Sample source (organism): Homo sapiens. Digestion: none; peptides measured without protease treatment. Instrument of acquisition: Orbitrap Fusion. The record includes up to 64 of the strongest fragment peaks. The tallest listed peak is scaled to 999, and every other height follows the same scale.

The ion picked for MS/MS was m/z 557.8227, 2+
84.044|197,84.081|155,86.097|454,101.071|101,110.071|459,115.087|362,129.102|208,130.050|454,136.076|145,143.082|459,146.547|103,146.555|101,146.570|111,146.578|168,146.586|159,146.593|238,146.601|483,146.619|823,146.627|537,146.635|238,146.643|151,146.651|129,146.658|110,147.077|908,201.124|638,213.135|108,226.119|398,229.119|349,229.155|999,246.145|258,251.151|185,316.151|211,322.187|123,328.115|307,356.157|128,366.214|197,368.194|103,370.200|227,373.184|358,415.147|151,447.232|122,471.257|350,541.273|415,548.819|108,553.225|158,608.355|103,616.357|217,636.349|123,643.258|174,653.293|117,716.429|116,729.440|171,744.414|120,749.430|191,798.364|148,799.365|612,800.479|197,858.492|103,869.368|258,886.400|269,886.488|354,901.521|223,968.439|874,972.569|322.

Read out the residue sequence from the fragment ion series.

The precursor has m/z 557.8227 and charge 2+, which gives a neutral mass of 1113.631 Da.

The y series is read from the C-terminus and starts from water plus a proton (19.018):
y2 229.155: +210.137 = a gap, perhaps L/I + P
y3 366.214: +137.059 = H
y5 616.357: +250.143 = a gap, perhaps H + L/I
y6 729.440: +113.083 = L/I
y7 800.479: +71.039 = A
y8 901.521: +101.042 = T
y9 972.569: +71.048 = A
Last y ion to whole peptide (MH+): 142.07 = perhaps A + A

b series, read from the N-terminus, beginning at a proton (1.007):
b2 143.082: +142.075 = perhaps A + A
b 636.349: +493.267 = an unresolved gap
b 749.430: +113.081 = L/I
b 886.488: +137.058 = H
Remainder from the last b ion to MH+ minus water: 210.14 = a gap, perhaps L/I + P

The complement of y 616.357 lies 137.06 from b 636.349: H

The steps fix (142.075 Da)ATALHLH(210.137 Da), where a mass stands for residues that they leave open. Leu and Ile weigh the same, so both are written L.

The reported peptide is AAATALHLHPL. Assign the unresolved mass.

142.075: AA, 142.074 by calculation
210.137: PL, 210.137 by calculation
Calculated mass 1113.629 Da; observed 1113.631 Da.

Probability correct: 0.99
Ion assignments: immonium L/I at 86.097, immonium H at 110.071, a2 at 115.087, b2 at 143.082, y2 at 229.155, internal-ALH at 322.187, y3 at 366.214, b5-H2O at 368.194, precursor-H2O 2+ at 548.819, a7 at 608.355, y5 at 616.357, b7 at 636.349, y6 at 729.440, b8 at 749.430, y7 at 800.479, a9 at 858.492, b9 at 886.488, y8 at 901.521, y9 at 972.569